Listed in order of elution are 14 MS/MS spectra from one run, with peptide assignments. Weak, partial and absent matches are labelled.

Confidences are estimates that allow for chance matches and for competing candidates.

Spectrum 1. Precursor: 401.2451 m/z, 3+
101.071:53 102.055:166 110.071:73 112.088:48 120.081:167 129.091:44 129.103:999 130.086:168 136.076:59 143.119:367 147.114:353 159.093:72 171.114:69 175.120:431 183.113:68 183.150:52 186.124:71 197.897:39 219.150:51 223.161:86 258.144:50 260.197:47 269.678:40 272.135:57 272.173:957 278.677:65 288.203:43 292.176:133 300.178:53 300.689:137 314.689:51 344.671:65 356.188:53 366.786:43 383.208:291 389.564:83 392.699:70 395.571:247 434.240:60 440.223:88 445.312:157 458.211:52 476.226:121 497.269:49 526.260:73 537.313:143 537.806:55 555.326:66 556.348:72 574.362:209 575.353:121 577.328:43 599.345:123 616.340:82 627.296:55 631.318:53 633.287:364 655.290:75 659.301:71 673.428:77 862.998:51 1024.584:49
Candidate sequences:
- KKEELEGKIK	very high
Mass error: +4.7 ppm
Bond coverage: 7 of 9
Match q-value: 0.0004
Protein match: Peptide chain release factor 1 (prfA, A0A8S0XAE8)
Location: 87-96
Peaks accounted for:
| m/z | ion |
|---|---|
| 147.11 | y1 |
| 260.20 | y2 |
| 445.31 | y4 |
| 223.16 | y4++ |
| 574.36 | y5 |
| 537.31 | y9++ |
| 129.10 | b2++ |
| 258.14 | b4++ |
| 314.69 | b5++ |
| 130.09 | y1-NH3 |
| 556.35 | y5-H2O |
| 278.68 | y5-H2O++ |
| 497.27 | b4-H2O |
| 395.57 | precursor-NH3+++ |
| 102.06 | E immonium |

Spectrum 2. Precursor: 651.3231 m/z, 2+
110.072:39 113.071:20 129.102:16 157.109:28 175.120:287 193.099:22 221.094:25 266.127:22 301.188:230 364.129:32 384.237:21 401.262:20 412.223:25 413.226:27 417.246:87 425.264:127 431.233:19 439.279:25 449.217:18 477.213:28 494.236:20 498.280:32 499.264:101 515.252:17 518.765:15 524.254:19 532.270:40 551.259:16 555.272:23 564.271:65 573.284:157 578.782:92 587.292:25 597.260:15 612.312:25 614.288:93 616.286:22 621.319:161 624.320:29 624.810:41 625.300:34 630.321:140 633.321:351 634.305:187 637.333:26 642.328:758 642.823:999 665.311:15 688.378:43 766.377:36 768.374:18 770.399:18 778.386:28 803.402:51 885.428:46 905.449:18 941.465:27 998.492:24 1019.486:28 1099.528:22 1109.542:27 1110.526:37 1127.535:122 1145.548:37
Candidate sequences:
- GAHNREIYGER	very high
Mass error: +3.4 ppm
Bond coverage: 8 of 10
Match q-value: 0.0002
Protein match: CaiB/baiF CoA-transferase protein C7orf10 homolog (DEACI_1916, A0A8S0WFQ5)
Location: 373-383
Peaks accounted for:
| m/z | ion |
|---|---|
| 175.12 | y1 |
| 524.25 | y4 |
| 637.33 | y5 |
| 766.38 | y6 |
| 518.77 | y8++ |
| 587.29 | y9++ |
| 266.13 | b3 |
| 665.31 | b6 |
| 778.39 | b7 |
| 941.47 | b8 |
| 998.49 | b9 |
| 1127.54 | b10 |
| 564.27 | b10++ |
| 157.11 | y1-H2O |
| 905.45 | y7-NH3 |
| 1019.49 | y8-NH3 |
| 578.78 | y9-NH3++ |
| 614.29 | y10-NH3++ |
| 555.27 | b10-H2O++ |
| 1099.53 | a10 |
| 642.33 | precursor-H2O++ |
| 642.82 | precursor-NH3++ |
| 110.07 | H immonium |

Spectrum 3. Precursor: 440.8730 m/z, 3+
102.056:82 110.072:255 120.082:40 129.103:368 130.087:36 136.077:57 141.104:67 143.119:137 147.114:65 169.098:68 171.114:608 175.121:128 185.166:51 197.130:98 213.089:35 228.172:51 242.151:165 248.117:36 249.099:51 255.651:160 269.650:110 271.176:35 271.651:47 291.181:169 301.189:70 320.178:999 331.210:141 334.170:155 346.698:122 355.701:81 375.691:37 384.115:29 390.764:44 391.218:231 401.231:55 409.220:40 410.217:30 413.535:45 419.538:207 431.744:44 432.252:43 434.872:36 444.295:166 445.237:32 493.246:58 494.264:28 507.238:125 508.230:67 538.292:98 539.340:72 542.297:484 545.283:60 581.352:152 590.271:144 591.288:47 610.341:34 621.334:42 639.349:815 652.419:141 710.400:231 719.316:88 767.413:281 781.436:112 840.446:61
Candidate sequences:
- RFPHEM[Oxidation]SGGMR	high
Mass error: +8.2 ppm
Bond coverage: 6 of 10
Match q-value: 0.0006
Protein match: ABC transporter (DEACI_2836, A0A8S0VXQ4)
Location: 151-161
Peaks accounted for:
| m/z | ion |
|---|---|
| 175.12 | y1 |
| 507.24 | y5 |
| 401.23 | b3 |
| 538.29 | b4 |
| 269.65 | b4++ |
| 334.17 | b5++ |
| 508.23 | b9++ |
| 719.32 | y7-CH4SO |
| 419.54 | precursor-CH4SO+++ |
| 434.87 | precursor-H2O+++ |
| 102.06 | E immonium |
| 110.07 | H immonium |
| 120.08 | F immonium |

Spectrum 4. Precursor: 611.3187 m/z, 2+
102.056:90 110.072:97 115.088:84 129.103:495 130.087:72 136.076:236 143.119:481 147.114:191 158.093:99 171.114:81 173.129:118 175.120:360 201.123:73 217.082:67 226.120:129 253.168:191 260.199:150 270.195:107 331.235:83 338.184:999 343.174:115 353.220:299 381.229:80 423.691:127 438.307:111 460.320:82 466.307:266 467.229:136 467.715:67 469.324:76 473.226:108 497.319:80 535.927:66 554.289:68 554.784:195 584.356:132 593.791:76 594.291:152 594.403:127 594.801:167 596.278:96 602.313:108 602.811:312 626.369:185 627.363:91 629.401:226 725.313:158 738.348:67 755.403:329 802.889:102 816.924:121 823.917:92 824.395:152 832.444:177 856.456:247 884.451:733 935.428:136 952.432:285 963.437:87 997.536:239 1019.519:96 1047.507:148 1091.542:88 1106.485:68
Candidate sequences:
- LRQVEEEYR	very high
Mass error: +6.5 ppm
Bond coverage: 7 of 8
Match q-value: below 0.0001
Protein match: Exonuclease SbcCD, C subunit (DEACI_0471, A0A8S0X548)
Location: 786-794
Peaks accounted for:
| m/z | ion |
|---|---|
| 175.12 | y1 |
| 338.18 | y2 |
| 467.23 | y3 |
| 596.28 | y4 |
| 725.31 | y5 |
| 824.40 | y6 |
| 952.43 | y7 |
| 270.20 | b2 |
| 497.32 | b4 |
| 626.37 | b5 |
| 755.40 | b6 |
| 884.45 | b7 |
| 1047.51 | b8 |
| 158.09 | y1-NH3 |
| 935.43 | y7-NH3 |
| 467.72 | y7-H2O++ |
| 253.17 | b2-NH3 |
| 381.23 | b3-NH3 |
| 469.32 | a4 |
| 856.46 | a7 |
| 1019.52 | a8 |
| 602.31 | precursor-H2O++ |
| 602.81 | precursor-NH3++ |
| 102.06 | E immonium |
| 136.08 | Y immonium |

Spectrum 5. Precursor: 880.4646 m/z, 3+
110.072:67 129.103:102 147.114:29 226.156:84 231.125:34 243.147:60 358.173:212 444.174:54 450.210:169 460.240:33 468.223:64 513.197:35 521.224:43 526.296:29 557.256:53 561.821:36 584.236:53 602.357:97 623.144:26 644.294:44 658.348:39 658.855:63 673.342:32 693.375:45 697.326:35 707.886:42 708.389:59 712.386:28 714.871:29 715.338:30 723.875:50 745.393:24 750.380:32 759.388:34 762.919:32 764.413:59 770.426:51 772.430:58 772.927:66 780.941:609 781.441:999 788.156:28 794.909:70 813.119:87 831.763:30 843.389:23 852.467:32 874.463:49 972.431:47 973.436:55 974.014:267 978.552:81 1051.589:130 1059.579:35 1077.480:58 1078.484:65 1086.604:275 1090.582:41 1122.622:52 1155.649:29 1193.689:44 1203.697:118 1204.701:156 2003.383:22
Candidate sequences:
- SDKHPKPPEVTETAAPLRPQPSEK	high
Mass error: +0.2 ppm
Bond coverage: 11 of 23
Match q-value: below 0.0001
Protein match: Uncharacterized protein (DEACI_0292, A0A8S0XAB8)
Location: 152-175
Peaks accounted for:
| m/z | ion |
|---|---|
| 147.11 | y1 |
| 460.24 | y4 |
| 1051.59 | y9 |
| 526.30 | y9++ |
| 1122.62 | y10 |
| 561.82 | y10++ |
| 1193.69 | y11 |
| 712.39 | y13++ |
| 762.92 | y14++ |
| 974.01 | y18++ |
| 1086.60 | y20++ |
| 813.12 | y22+++ |
| 468.22 | b4 |
| 693.38 | b6 |
| 673.34 | b12++ |
| 723.88 | b13++ |
| 759.39 | b14++ |
| 794.91 | b15++ |
| 1090.58 | b20++ |
| 129.10 | y1-H2O |
| 450.21 | b4-H2O |
| 772.43 | b7-H2O |
| 714.87 | b13-H2O++ |
| 715.34 | b13-NH3++ |
| 750.38 | b14-H2O++ |
| 874.46 | precursor-H2O+++ |
| 110.07 | H immonium |

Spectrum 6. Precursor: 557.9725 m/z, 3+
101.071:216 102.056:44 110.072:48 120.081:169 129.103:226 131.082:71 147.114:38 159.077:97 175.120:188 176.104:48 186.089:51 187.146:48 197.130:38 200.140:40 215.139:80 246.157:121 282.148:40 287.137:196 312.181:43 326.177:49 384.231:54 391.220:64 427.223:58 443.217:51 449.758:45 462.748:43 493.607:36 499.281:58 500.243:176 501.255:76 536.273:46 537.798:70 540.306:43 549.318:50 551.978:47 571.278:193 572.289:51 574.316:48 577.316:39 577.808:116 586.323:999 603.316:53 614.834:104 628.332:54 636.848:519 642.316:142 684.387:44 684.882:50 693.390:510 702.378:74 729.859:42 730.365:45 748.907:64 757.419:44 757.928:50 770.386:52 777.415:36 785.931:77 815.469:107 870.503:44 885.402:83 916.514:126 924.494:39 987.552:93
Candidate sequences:
- TGQLTPAGNQIPYRR	very high
Mass error: +6.2 ppm
Bond coverage: 7 of 14
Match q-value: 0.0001
Protein match: Flagellar basal-body rod protein FlgC (DEACI_0272, A0A8S0X723)
Location: 36-50
Peaks accounted for:
| m/z | ion |
|---|---|
| 175.12 | y1 |
| 537.80 | y9++ |
| 586.32 | y10++ |
| 636.85 | y11++ |
| 693.39 | y12++ |
| 757.42 | y13++ |
| 785.93 | y14++ |
| 159.08 | b2 |
| 287.14 | b3 |
| 574.32 | y4-NH3 |
| 577.81 | y10-NH3++ |
| 628.33 | y11-NH3++ |
| 684.39 | y12-H2O++ |
| 684.88 | y12-NH3++ |
| 748.91 | y13-NH3++ |
| 777.42 | y14-NH3++ |
| 131.08 | a2 |
| 186.09 | internal-GQ |
| 187.15 | internal-LT-CO |
| 197.13 | internal-LT-H2O |
| 215.14 | internal-LT |
| 101.07 | Q immonium |
Probable co-eluting peptide: KATLVEIDAR (2+), giving b2 200.14, y2 246.16, y5 603.32, y6 702.38, y7 815.47, b8 870.50, y8 916.51, y9 987.55

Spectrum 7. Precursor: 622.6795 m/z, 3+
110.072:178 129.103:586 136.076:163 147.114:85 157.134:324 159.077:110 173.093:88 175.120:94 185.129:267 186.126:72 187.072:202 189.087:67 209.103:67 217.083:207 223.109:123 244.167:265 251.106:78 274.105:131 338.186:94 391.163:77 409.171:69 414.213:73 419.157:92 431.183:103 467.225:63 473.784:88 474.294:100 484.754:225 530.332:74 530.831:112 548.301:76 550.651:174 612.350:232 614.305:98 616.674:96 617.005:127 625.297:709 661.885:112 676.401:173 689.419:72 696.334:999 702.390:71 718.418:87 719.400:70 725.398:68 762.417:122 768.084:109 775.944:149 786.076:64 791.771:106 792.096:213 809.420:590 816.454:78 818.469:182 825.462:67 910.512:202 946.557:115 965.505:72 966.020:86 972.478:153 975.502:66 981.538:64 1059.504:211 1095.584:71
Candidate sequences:
- TDVDLVKNAPHTTLVSR	very high
Mass error: +8.6 ppm
Bond coverage: 10 of 16
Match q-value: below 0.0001
Protein match: Probable glycine dehydrogenase (decarboxylating) subunit 2 (gcvPB, A0A8S0X104)
Location: 453-469
Peaks accounted for:
| m/z | ion |
|---|---|
| 175.12 | y1 |
| 676.40 | y6 |
| 910.51 | y8 |
| 981.54 | y9 |
| 1095.58 | y10 |
| 548.30 | y10++ |
| 612.35 | y11++ |
| 661.89 | y12++ |
| 718.42 | y13++ |
| 775.94 | y14++ |
| 825.46 | y15++ |
| 550.65 | y15+++ |
| 217.08 | b2 |
| 431.18 | b4 |
| 816.45 | y15-H2O++ |
| 189.09 | a2 |
| 616.67 | precursor-H2O+++ |
| 617.01 | precursor-NH3+++ |
| 110.07 | H immonium |
Probable co-eluting peptide: GESYLAGTEYR (2+), giving b2 187.07, b3 274.11, y2 338.19, y3 467.23, y5 625.30, y6 696.33, y7 809.42, y8 972.48

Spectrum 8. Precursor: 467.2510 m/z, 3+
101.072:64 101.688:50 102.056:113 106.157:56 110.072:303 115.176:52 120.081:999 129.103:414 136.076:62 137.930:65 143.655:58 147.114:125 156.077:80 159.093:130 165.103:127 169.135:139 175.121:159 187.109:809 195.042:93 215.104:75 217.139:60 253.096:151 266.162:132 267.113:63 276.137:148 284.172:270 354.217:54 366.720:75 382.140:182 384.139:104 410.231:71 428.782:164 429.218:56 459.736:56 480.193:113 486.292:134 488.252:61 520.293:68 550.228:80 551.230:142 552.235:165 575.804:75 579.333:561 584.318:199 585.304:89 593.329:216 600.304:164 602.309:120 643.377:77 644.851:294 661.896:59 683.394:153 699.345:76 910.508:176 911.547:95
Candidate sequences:
- DVFQNIVGKDHK	very high
Mass error: +4.0 ppm
Bond coverage: 6 of 11
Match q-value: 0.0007
Protein match: RNA polymerase sigma factor 54 interaction domain protein (DEACI_4130, A0A8S0Y0M9)
Location: 132-143
Peaks accounted for:
| m/z | ion |
|---|---|
| 147.11 | y1 |
| 284.17 | y2 |
| 584.32 | y5 |
| 683.39 | y6 |
| 910.51 | y8 |
| 593.33 | y10++ |
| 215.10 | b2 |
| 129.10 | y1-H2O |
| 266.16 | y2-H2O |
| 699.35 | b6-H2O |
| 187.11 | a2 |
| 101.07 | Q immonium |
| 110.07 | H immonium |
| 120.08 | F immonium |

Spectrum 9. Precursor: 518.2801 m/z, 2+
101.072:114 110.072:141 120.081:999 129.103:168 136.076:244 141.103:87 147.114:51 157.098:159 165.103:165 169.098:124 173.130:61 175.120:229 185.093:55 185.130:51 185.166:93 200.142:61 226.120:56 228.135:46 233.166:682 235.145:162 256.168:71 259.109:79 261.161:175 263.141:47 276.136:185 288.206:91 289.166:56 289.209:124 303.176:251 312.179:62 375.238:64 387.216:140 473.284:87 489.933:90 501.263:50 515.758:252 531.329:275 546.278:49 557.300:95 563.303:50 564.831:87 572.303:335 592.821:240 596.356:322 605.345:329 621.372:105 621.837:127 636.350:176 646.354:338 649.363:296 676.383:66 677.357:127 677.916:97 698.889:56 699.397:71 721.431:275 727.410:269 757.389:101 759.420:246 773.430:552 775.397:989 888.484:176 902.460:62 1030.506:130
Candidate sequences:
- FLEDGVSLR	very high
Mass error: +5.8 ppm
Bond coverage: 7 of 8
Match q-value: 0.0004
Protein match: UDP-N-acetylmuramoylalanine--D-glutamate ligase (murD, A0A8S0X6Y9)
Location: 257-265
Peaks accounted for:
| m/z | ion |
|---|---|
| 175.12 | y1 |
| 288.21 | y2 |
| 375.24 | y3 |
| 531.33 | y5 |
| 646.35 | y6 |
| 775.40 | y7 |
| 888.48 | y8 |
| 261.16 | b2 |
| 757.39 | y7-H2O |
| 233.17 | a2 |
| 120.08 | F immonium |

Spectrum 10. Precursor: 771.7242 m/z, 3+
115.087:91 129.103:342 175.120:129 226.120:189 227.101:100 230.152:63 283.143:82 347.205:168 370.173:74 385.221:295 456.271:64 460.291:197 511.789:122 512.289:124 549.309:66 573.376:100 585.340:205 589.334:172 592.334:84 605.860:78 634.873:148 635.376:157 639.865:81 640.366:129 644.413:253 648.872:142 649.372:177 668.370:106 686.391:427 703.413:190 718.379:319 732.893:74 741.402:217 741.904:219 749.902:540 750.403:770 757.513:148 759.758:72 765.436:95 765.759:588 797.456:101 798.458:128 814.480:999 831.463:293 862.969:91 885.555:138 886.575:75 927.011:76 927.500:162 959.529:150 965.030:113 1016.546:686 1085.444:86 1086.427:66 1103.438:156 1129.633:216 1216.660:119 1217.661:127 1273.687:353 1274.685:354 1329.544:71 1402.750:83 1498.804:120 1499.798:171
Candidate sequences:
- YQQHEGDTGSPEVQIALLTAR	high
Mass error: +4.8 ppm
Bond coverage: 9 of 20
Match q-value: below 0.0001
Protein match: Small ribosomal subunit protein uS15 (rpsO, A0A8S0VY29)
Location: 14-34
Peaks accounted for:
| m/z | ion |
|---|---|
| 175.12 | y1 |
| 347.21 | y3 |
| 460.29 | y4 |
| 573.38 | y5 |
| 644.41 | y6 |
| 885.56 | y8 |
| 605.86 | y11++ |
| 649.37 | y12++ |
| 1103.44 | b10 |
| 1329.54 | b12 |
| 1085.44 | b10-H2O |
| 1086.43 | b10-NH3 |
Probable co-eluting peptide: RLDSLTKPQGSLGQLEEIATR (3+), giving b3 385.22, b5 585.34, y5 589.33, b6 686.39, y6 718.38, b7 814.48, y7 831.46, y9 1016.55, y10 1129.63, y11 1216.66, y12 1273.69

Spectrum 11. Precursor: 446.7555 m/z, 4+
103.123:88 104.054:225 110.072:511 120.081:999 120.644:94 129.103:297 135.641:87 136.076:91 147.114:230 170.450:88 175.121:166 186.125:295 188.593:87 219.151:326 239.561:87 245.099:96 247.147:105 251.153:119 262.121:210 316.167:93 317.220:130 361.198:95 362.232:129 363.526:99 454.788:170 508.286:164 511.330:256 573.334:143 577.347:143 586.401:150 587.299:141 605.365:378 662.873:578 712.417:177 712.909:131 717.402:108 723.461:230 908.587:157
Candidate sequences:
- VFNVDGMLGKHGIVGIK	very high
Mass error: +6.4 ppm
Bond coverage: 10 of 16
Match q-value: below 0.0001
Protein match: Peptidase S11 D-alanyl-D-alanine carboxypeptidase 1 (DEACI_0303, A0A8S0X190)
Location: 247-263
Peaks accounted for:
| m/z | ion |
|---|---|
| 147.11 | y1 |
| 317.22 | y3 |
| 586.40 | y6 |
| 723.46 | y7 |
| 362.23 | y7++ |
| 908.59 | y9 |
| 454.79 | y9++ |
| 511.33 | y10++ |
| 605.37 | y12++ |
| 662.87 | y13++ |
| 712.42 | y14++ |
| 247.15 | b2 |
| 129.10 | y1-H2O |
| 219.15 | a2 |
| 186.13 | internal-GK |
| 262.12 | internal-FN |
| 104.05 | M immonium |
| 110.07 | H immonium |
| 120.08 | F immonium |

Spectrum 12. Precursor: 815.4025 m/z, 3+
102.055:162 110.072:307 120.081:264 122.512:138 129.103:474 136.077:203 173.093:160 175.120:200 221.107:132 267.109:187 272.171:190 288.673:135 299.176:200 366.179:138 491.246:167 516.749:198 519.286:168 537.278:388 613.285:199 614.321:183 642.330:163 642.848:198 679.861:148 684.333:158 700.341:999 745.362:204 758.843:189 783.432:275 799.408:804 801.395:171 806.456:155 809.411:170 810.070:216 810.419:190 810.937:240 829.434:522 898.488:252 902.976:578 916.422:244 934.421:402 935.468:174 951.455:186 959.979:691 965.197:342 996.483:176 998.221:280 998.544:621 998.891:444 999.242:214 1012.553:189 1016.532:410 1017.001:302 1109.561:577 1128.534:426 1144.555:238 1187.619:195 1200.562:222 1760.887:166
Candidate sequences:
- QGITFTNGDPLTADDVVYTFNR	high
Mass error: +8.2 ppm
Bond coverage: 9 of 21
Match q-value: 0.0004
Protein match: Periplasmic oligopeptide-binding protein (DEACI_1014, A0A8S0WWL1)
Location: 122-143
Peaks accounted for:
| m/z | ion |
|---|---|
| 175.12 | y1 |
| 537.28 | y4 |
| 700.34 | y5 |
| 799.41 | y6 |
| 898.49 | y7 |
| 1128.53 | y9 |
| 299.18 | b3 |
| 934.42 | b9 |
| 1144.56 | b11 |
| 996.48 | y8-NH3 |
| 745.36 | b7-NH3 |
| 801.40 | b8-H2O |
| 916.42 | b9-H2O |
| 613.29 | internal-PLTADD |
| 120.08 | F immonium |
| 136.08 | Y immonium |

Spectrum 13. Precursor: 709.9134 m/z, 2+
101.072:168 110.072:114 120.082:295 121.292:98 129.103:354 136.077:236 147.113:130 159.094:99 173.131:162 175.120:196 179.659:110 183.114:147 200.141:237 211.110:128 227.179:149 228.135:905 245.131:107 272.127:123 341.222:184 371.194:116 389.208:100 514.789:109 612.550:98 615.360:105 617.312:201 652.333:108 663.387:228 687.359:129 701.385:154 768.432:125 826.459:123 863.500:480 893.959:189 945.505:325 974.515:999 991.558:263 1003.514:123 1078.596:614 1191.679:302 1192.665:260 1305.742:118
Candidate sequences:
- INLSQSLFELVR	high
Mass error: +13.6 ppm
Bond coverage: 6 of 11
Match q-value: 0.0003
Protein match: DUF445 domain-containing protein (DEACI_1046, A0A8S0VW58)
Location: 286-297
Peaks accounted for:
| m/z | ion |
|---|---|
| 175.12 | y1 |
| 663.39 | y5 |
| 863.50 | y7 |
| 991.56 | y8 |
| 1078.60 | y9 |
| 1191.68 | y10 |
| 228.14 | b2 |
| 341.22 | b3 |
| 211.11 | b2-NH3 |
| 200.14 | a2 |
| 701.39 | precursor-NH3++ |
| 101.07 | Q immonium |
| 120.08 | F immonium |

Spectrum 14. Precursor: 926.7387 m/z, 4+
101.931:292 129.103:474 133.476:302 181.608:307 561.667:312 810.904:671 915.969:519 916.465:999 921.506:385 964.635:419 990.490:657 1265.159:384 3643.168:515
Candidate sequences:
- VTAGKPILALQNIEDYFPLPADFVHDDSVFMLK	low
Peaks accounted for:
| m/z | ion |
|---|---|
| 810.90 | y14++ |
| 915.97 | y16++ |
| 964.64 | b10 |
| 129.10 | y1-H2O |
| 916.47 | y16++ isotope |

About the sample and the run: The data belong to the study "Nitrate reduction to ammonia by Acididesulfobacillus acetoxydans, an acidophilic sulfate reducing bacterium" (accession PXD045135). The sample under study is from Acididesulfobacillus acetoxydans. Sample conditions: strain: DSM 29876; material: cells; medium: anoxic basal medium with glycerol and yeast extract; time: mid-exponential phase; treatment: nitrate as electron acceptor (20 mM nitrate). Protease: trypsin. Instrument: Orbitrap Exploris 480; fragmentation: HCD.